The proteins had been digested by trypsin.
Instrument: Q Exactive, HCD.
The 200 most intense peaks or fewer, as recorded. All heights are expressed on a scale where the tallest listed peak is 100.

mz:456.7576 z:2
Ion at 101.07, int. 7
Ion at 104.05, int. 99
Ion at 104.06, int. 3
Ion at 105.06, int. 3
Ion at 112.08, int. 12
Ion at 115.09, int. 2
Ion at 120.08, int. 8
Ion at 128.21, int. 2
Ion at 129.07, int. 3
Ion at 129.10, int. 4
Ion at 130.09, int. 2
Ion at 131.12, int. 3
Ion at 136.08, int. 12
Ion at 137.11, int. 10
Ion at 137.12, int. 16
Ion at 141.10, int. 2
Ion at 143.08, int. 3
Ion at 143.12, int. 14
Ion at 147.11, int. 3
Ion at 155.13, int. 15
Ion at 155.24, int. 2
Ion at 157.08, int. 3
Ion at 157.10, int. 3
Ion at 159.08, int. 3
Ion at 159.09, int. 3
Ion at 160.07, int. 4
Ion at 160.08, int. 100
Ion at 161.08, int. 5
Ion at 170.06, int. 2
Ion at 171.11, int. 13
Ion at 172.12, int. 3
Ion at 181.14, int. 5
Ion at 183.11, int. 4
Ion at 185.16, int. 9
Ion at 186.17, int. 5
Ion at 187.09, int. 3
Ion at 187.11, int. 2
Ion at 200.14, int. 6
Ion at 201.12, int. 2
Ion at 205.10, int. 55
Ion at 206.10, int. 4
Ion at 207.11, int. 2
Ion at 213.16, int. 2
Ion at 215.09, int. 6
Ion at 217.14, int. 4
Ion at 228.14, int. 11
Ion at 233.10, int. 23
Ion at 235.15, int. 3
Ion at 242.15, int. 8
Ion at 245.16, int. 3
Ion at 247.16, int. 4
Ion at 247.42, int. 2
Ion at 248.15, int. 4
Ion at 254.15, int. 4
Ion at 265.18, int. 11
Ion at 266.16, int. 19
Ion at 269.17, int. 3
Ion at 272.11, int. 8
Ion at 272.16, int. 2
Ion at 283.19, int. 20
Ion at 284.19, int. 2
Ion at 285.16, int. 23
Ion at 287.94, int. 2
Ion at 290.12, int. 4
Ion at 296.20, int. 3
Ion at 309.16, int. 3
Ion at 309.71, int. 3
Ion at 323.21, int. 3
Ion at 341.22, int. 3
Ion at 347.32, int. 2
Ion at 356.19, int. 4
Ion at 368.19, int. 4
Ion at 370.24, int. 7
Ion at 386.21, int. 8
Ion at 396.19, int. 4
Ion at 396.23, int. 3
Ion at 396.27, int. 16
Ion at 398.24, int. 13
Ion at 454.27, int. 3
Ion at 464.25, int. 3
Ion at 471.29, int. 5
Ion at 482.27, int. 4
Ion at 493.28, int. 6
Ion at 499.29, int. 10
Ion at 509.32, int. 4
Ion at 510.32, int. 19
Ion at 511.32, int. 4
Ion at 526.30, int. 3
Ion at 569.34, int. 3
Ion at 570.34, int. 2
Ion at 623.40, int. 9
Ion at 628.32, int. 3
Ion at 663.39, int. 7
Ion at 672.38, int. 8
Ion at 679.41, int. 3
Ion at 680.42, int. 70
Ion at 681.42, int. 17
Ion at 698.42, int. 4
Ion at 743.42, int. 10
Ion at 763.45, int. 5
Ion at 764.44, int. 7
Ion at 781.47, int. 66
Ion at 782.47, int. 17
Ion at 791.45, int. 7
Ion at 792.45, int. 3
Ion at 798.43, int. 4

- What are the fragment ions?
  101.07 immonium Q; 104.05 immonium M; 105.06 immonium M iso1; 137.12 y1-H2O; 143.12 int(GL-CO); 155.13 y1; 159.08 int(TG); 171.11 int(GL); 172.12 int(GL) iso1; 200.14 int(LN-CO); 205.10 a2; 206.10 a2 iso1; 215.09 b2-H2O; 228.14 int(LN); 233.10 b2; 242.15 int(LQ); 254.15 int(TGL-H2O); 265.18 y2-H2O; 266.16 y2-NH3; 272.11 b3-H2O; 272.16 int(TGL); 283.19 y2; 284.19 y2 iso1; 285.16 int(GLN); 290.12 b3; 341.22 int(LNL); 356.19 int(NLQ); 386.21 int(TGLN); 396.27 y3; 398.24 int(GLNL); 493.28 y4-NH3; 510.32 y4; 511.32 y4 iso1; 623.40 y5; 663.39 y6-NH3; 680.42 y6; 681.42 y6 iso1; 763.45 y7-H2O; 764.44 y7-NH3; 781.47 y7; 782.47 y7 iso1

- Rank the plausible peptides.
  MTGLNLQK[+8.0142] (confidence 99%)

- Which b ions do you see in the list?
  b2 and b3.